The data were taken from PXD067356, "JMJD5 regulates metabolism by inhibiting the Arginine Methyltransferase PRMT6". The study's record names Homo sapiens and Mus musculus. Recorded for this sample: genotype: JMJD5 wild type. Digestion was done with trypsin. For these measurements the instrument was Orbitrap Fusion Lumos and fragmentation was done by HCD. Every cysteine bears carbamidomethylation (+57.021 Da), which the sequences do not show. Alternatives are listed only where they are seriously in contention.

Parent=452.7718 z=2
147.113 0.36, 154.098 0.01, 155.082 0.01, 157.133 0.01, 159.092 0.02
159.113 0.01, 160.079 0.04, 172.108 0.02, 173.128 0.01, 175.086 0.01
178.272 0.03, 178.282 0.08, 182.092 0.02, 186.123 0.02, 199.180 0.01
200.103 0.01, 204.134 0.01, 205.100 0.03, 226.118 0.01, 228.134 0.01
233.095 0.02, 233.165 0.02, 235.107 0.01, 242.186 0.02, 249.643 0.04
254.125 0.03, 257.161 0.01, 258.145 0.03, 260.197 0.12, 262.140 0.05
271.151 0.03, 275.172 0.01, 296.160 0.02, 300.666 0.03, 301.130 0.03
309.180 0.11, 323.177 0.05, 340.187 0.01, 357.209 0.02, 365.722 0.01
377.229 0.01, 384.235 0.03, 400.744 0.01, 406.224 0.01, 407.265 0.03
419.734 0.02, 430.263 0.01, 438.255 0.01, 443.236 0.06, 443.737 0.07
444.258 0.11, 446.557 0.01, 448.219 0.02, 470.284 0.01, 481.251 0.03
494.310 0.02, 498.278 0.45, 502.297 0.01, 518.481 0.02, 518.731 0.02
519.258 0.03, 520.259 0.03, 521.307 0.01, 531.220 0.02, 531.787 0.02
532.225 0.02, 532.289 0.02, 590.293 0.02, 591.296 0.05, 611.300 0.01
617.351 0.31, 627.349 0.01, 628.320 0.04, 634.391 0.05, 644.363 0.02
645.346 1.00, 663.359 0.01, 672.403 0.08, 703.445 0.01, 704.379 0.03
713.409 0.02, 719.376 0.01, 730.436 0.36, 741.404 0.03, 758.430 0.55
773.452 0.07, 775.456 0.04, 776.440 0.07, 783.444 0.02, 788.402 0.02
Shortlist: {"NRLNFLK": "probable"}
Modifications: none; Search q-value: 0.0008; Protein: Alpha-S2-casein (CSN1S2, P02663); Residues: 174-180; Taxon: Bos taurus; Measured neutral mass: 903.529 Da
Interpreted peaks: 147.113 is y1 | 260.197 is y2 | 407.265 is y3 | 521.307 is y4 | 634.391 is y5 | 271.151 is b2 | 384.235 is b3 | 498.278 is b4 | 249.643 is b4++ | 645.346 is b5 | 323.177 is b5++ | 758.430 is b6 | 242.186 is y2-H2O | 254.125 is b2-NH3 | 481.251 is b4-NH3 | 628.320 is b5-NH3 | 741.404 is b6-NH3 | 470.284 is a4 | 617.351 is a5 | 730.436 is a6 | 444.258 is precursor-NH3++ | 228.134 is int(LN)